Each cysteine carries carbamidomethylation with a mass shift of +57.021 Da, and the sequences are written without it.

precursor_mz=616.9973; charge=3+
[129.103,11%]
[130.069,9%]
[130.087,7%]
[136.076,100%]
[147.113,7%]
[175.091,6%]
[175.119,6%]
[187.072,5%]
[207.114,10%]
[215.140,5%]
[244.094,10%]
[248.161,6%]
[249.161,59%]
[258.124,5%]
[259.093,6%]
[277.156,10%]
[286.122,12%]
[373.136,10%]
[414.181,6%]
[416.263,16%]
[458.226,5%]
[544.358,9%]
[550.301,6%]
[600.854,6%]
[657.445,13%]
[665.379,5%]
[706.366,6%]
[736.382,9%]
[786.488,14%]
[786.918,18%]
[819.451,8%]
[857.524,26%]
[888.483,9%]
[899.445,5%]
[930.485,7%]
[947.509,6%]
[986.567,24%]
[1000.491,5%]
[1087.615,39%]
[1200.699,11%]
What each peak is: no ion series assigned
Possible identities: unknown

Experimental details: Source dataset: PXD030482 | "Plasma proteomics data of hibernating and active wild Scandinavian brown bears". The specimen is from Ursus arctos arctos. Protein cleavage by trypsin. Instrument: Q Exactive HF, HCD.